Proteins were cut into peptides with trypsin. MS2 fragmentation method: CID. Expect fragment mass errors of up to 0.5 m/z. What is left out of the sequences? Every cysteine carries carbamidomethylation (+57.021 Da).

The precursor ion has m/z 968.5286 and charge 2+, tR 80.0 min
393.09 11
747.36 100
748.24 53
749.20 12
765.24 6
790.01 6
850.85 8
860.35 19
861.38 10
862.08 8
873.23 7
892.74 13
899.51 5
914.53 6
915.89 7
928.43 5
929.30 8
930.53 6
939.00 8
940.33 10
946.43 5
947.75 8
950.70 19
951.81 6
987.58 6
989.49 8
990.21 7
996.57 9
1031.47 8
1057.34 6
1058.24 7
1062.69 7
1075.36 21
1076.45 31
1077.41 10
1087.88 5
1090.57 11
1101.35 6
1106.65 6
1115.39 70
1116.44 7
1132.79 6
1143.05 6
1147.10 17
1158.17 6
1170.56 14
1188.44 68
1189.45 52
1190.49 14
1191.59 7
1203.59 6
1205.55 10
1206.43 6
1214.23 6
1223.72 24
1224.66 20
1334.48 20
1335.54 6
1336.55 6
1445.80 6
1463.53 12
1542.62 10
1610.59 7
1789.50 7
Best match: VLIFQEESEIPASVFVK with an M+1 precursor
Confidence: highly likely
Theoretical neutral mass: 1934.0401 Da
Bonds covered: 7 of 16
Neutral mass: 1935.043 Da (M+1 peak)
Peak assignments: y3 (393.09), y7 (747.36), y7 13C (748.24), y8 (860.35), y8 13C (861.38), b8-H2O (928.43), b8-NH3 (929.30), b8 (946.43), y9 (989.49), b9-H2O (1057.34), b9 (1075.36), y10 (1076.45), y10 13C (1077.41), b10-H2O (1170.56), b10 (1188.44), b10 13C (1189.45), y11 (1205.55), y11 13C (1206.43), y12 (1334.48), y12 13C (1335.54), b14 (1542.62)